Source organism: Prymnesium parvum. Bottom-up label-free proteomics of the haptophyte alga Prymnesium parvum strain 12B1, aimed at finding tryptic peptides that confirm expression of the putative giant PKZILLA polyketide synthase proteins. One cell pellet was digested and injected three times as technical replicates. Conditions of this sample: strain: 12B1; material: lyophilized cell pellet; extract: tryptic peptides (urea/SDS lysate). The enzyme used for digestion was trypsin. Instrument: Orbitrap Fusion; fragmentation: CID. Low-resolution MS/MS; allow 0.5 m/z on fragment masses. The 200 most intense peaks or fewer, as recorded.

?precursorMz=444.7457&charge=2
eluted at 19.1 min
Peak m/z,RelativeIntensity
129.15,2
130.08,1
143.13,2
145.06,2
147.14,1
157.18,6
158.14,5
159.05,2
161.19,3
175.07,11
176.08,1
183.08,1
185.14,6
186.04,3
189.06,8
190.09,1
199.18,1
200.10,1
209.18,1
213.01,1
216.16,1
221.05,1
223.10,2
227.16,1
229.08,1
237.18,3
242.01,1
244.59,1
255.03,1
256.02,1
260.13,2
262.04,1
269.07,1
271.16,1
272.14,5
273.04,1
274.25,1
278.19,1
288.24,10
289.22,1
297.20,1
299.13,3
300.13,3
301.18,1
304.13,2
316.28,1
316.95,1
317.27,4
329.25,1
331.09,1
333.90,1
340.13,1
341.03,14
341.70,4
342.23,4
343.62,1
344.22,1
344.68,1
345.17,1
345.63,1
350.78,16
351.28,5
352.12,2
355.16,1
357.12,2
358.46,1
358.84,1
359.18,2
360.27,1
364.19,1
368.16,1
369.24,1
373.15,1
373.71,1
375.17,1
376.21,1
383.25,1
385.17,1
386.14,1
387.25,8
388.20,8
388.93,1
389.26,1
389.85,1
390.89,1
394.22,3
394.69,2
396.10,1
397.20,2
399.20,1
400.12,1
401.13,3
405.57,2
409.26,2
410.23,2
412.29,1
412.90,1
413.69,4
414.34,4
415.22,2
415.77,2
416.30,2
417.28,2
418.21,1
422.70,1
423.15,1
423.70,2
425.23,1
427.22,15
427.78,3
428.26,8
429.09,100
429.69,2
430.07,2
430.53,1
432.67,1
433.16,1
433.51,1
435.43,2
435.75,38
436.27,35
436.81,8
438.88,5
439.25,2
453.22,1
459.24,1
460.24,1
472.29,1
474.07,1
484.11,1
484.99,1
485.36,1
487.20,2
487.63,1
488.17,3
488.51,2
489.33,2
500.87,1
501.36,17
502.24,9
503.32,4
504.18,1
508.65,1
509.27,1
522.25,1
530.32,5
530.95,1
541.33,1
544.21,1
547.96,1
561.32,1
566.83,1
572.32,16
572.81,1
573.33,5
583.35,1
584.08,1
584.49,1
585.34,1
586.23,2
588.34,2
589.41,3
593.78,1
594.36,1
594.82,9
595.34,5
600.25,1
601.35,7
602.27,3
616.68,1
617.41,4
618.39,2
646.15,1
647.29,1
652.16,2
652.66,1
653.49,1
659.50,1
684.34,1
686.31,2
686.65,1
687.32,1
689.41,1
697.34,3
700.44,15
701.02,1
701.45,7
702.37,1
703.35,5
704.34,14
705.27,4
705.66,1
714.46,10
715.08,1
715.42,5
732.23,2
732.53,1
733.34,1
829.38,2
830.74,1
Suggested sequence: TSQANVLR (0.99)
Calculated mass: 887.4825 Da
Error: -6.3 ppm
Share of listed intensity explained: 28%
From protein: Bestrophin homolog (AB1Y20_007344, A0AB34IUJ2)
Location: 203-210
Protein's organism: Prymnesium parvum
Interpreted peaks:
- y1+, 175.07
- y2+, 288.24
- y3+, 387.25
- y4+, 501.36
- y5+, 572.32
- y6+, 700.44
- y6++, 350.78
- b2+, 189.06
- b3+, 317.27
- b4+, 388.20
- b6+, 601.35
- b7+, 714.46
- y1-H2O+, 157.18
- b3-H2O+, 299.13
- b3-NH3+, 300.13
- b7-NH3+, 697.34
- a2+, 161.19
- p-H2O++, 435.75
- b6+ isotope, 602.27